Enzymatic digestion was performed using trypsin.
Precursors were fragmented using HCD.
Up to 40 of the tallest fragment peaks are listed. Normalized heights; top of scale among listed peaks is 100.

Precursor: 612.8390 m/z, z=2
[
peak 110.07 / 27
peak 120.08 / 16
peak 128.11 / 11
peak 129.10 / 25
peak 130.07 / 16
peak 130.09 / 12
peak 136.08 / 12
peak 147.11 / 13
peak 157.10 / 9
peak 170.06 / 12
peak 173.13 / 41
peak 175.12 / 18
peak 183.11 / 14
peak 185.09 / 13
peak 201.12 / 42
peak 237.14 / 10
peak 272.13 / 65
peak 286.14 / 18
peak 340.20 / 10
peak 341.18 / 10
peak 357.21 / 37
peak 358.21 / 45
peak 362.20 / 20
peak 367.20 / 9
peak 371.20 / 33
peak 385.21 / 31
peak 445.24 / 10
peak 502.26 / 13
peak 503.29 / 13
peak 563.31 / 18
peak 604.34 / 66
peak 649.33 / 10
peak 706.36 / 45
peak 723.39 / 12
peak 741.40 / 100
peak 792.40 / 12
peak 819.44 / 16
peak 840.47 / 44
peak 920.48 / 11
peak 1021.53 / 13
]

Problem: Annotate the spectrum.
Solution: y1 +R (175.12); y4 +LTN (503.29); y5 +T (604.34); y6 +H (741.40); y6++ (371.20); y7 +V (840.47); y10++ +GDI (563.31); b2 +VG (157.10); b3 +D (272.13); b4 +I (385.21); y6-H2O (723.39); y6-H2O++ (362.20); b4-H2O (367.20); a2 (129.10); a4 (357.21); int(VH) (237.14); int(GDI) (286.14); H immonium (110.07)

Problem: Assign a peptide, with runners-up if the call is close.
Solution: VGDIVHTLTNR, confident, 99%
Likely also present: VTTTIGFGSPNK (2+), giving y1 (147.11); b2 (201.12); y3 (358.21); y4 (445.24); y5 (502.26); y6 (649.33); y7 (706.36); y8 (819.44); y9 (920.48); y10 (1021.53)